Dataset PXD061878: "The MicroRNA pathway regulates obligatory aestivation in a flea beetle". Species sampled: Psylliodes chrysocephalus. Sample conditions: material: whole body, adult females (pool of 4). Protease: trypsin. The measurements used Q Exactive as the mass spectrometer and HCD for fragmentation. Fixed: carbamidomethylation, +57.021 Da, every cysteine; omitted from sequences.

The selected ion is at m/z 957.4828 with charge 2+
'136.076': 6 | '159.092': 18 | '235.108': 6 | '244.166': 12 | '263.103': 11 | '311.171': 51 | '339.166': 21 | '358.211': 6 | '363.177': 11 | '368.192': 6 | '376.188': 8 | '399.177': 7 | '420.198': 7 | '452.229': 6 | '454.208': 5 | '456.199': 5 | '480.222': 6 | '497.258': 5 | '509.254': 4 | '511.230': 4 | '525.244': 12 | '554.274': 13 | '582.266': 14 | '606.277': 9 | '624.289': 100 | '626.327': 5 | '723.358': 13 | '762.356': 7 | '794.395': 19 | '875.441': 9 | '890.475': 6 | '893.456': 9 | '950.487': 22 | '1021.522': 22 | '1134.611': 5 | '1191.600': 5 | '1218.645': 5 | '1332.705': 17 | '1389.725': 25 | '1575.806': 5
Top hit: AD[Dehydrated]GLWGPTLAGVAVPAGHGW (confidence 0.85)
Modified residues: dehydration on D2; Mass error: -3.8 ppm; Bond coverage: 11 of 19; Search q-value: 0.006; Source protein: Uncharacterized protein (PSYICH_LOCUS8536, A0A9P0GAJ5); Observed mass: 1912.951 Da; Residues the ladder does not order: A1-L4, P7-T8, G11-V12, P15-A16, H18-W20
Assignments:
'136.076': 6 = ? | '159.092': 18 = imm W | '235.108': 6 = ? | '244.166': 12 = ? | '263.103': 11 = ? | '311.171': 51 = a4 | '339.166': 21 = b4 | '358.211': 6 = ? | '363.177': 11 = PAGH internal | '368.192': 6 = ? | '376.188': 8 = ? | '399.177': 7 = y3 | '420.198': 7 = PAGHG internal | '452.229': 6 = ? | '454.208': 5 = D[Dehydrated]GLW internal | '456.199': 5 = y4 | '480.222': 6 = ? | '497.258': 5 = ? | '509.254': 4 = ? | '511.230': 4 = ? | '525.244': 12 = b5 | '554.274': 13 = a6 | '582.266': 14 = b6 | '606.277': 9 = ? | '624.289': 100 = y6 | '626.327': 5 = ? | '723.358': 13 = y7 | '762.356': 7 = b8-H2O | '794.395': 19 = y8 | '875.441': 9 = b9-H2O | '890.475': 6 = ? | '893.456': 9 = b9 | '950.487': 22 = y10 | '1021.522': 22 = ? | '1134.611': 5 = y12 | '1191.600': 5 = ? | '1218.645': 5 = ? | '1332.705': 17 = y14 | '1389.725': 25 = y15 | '1575.806': 5 = y16